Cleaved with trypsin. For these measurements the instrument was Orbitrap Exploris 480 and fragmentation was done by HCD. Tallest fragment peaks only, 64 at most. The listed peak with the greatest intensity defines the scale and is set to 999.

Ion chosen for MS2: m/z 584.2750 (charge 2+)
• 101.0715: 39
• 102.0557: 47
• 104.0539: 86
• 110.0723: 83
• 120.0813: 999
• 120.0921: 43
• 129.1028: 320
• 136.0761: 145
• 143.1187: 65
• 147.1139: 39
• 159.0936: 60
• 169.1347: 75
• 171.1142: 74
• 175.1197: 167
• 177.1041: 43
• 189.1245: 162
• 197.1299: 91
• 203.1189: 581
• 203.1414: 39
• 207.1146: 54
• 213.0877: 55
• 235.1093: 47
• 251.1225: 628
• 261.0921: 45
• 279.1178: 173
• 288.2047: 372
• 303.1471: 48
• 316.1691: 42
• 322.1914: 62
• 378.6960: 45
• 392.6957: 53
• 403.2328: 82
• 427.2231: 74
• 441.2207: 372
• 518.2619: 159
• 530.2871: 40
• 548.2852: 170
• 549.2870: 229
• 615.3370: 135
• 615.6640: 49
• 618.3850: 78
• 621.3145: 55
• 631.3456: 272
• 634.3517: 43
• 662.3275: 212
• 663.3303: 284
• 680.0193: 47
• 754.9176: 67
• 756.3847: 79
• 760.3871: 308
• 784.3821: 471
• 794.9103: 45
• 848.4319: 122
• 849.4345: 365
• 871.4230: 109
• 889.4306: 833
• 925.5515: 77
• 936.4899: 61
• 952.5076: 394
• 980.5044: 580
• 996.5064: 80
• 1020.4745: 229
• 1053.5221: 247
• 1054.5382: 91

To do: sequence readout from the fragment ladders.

Charge 2+ and m/z 584.2750 put the neutral mass of the precursor at 1166.535 Da.

y ladder from the C-terminus, baseline water + proton = 19.018:
y1 175.1197: +156.1019 = R
y2 288.2047: +113.0850 = L/I
y3 403.2328: +115.0281 = D
y4 518.2619: +115.0291 = D
y5 631.3456: +113.0837 = L/I
y6 760.3871: +129.0415 = E
y7 889.4306: +129.0435 = E
y8 1020.4745: +131.0439 = M
Step from the last y ion to MH+: 147.07 = F

Peptide matched to the spectrum: FMEELDDLR, computed mass 1166.528 Da. Caveat: nothing in these steps tells L from I.

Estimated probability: 0.99
Matched peaks: 175.1197 y1; 288.2047 y2; 403.2328 y3; 518.2619 y4; 631.3456 y5; 760.3871 y6; 889.4306 y7; 1020.4745 y8; 279.1178 b2; 871.4230 y7-H2O; 251.1225 a2; 102.0557 immonium E; 104.0539 immonium M; 120.0813 immonium F